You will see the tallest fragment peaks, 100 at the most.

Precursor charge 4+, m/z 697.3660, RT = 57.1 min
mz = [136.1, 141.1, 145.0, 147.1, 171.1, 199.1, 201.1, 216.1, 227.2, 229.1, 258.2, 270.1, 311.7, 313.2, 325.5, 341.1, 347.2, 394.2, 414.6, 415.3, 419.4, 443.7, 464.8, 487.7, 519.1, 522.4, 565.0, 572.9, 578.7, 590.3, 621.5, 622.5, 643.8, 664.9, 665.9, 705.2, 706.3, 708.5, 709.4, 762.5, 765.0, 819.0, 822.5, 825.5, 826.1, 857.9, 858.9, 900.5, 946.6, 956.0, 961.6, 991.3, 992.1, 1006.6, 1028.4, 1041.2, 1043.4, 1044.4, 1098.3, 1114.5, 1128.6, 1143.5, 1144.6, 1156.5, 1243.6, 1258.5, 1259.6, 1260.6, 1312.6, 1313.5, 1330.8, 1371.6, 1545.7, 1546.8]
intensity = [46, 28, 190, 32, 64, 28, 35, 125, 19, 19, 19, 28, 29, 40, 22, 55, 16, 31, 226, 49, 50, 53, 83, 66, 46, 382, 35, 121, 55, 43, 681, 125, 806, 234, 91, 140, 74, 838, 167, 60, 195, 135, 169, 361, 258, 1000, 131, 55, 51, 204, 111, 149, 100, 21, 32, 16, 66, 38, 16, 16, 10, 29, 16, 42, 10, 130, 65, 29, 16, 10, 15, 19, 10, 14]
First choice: SGAPPVRSIYDDISSPGLGSTPLTSRR [99%]
Molecular formula: C119H196N36O41
Matched intensity: 48%
Bonds covered: 12 of 26
Protein match: Nucleoporin NUP35 (Nup35, Q8R4R6)
Position in protein: 86-112
Residues whose order the peaks leave open: S1-G2, P5-I9, P16-L18, G19-L23, T24-R27
Peak assignments:
| m/z | ion |
|---|---|
| 136.1 | Y immonium |
| 145.0 | b(2) |
| 216.1 | b(3) |
| 443.7 | y(13)^3 |
| 487.7 | y(9)^2 |
| 519.1 | y(4) |
| 621.5 | y(12)^2 |
| 664.9 | y(13)^2 |
| 708.5 | y(14)^2 |
| 822.5 | y(16)^2 |
| 825.5 | y(23)^3 |
| 857.9 | y(24)^3 |
| 961.6 | y(18)^2 |
| 1028.4 | b(10) |
| 1143.5 | b(11) |
| 1258.5 | b(12) |
| 1259.6 | b(12) isotope |
| 1371.6 | b(13) |
| 1545.7 | b(15) |

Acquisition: Taxon: Mus musculus. Recorded for this sample: strain: Swiss; material: brain synaptic membrane fraction; time: postnatal day 15; extract: co-immunoprecipitation, on-bead tryptic digest. Enzyme: trypsin. The instrument in this experiment was Orbitrap Fusion; ions were fragmented by HCD. Expect fragment mass errors of up to 0.5 m/z.